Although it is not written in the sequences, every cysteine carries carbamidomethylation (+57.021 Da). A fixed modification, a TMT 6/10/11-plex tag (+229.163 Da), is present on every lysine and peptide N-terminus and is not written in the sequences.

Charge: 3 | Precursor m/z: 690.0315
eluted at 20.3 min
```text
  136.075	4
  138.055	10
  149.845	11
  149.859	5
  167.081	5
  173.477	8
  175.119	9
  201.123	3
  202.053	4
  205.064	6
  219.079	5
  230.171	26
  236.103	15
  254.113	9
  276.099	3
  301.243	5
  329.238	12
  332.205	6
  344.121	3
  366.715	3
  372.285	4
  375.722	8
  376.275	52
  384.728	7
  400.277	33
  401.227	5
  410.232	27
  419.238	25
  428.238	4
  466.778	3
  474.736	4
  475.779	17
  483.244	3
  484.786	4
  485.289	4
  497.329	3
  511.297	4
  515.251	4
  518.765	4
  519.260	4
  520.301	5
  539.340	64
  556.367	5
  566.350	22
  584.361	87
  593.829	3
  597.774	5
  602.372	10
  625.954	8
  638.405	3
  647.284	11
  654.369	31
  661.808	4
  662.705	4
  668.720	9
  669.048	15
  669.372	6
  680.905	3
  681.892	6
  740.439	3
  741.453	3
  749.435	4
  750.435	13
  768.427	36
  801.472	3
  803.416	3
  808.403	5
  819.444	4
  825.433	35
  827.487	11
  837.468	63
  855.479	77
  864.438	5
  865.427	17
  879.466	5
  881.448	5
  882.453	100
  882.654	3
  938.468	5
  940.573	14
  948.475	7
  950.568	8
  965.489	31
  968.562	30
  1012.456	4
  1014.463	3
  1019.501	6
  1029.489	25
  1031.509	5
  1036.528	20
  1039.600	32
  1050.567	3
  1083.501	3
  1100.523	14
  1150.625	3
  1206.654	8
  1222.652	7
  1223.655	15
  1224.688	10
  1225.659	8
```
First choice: VAPSPSSLAM(ox)GGNDYK (high)
Modifications: oxidation on M10; Chemical formula: C84[13C]8H148N20[15N]2O29S; Theoretical neutral mass: 2067.0712 Da; Share of listed intensity explained: 66%; Bonds covered: 12 of 15; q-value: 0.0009; From protein: Centromere protein J C-terminal domain-containing protein (CHLRE_06g303200v5, A0A2K3DR82); Precursor neutral mass: 2067.073 Da; Order not fixed by the main ion series: P5-S7, G12-N13
Interpreted peaks: 136.075 (Y immonium), 201.123 (internal SL), 205.064 (internal M(ox)G), 219.079 (internal AM(ox)), 230.171 (cleaved tag), 276.099 (internal AM(ox)G), 301.243 (a1), 329.238 (b1), 344.121 (internal GGND), 372.285 (a2), 376.275 (y1), 400.277 (b2), 497.329 (b3), 515.251 (y7^2+), 539.340 (y2), 556.367 (a4), 566.350 (b4-18), 584.361 (b4), 654.369 (y3), 750.435 (b6-18), 808.403 (y5-17), 825.433 (y5), 827.487 (a7), 837.468 (b7-18), 855.479 (b7), 864.438 (y6-18), 865.427 (y6-17), 882.453 (y6), 940.573 (a8), 965.489 (y7-64), 968.562 (b8), 1012.456 (y7-17), 1029.489 (y7), 1036.528 (y8-64), 1039.600 (b9), 1083.501 (y8-17), 1100.523 (y8)

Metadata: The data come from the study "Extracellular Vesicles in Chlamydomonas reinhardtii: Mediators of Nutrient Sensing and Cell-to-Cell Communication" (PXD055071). Sample from Chlamydomonas reinhardtii. The sample: material: extracellular vesicles from culture medium. For digestion, trypsin was used. Instrument: Orbitrap Fusion (fragmentation by HCD).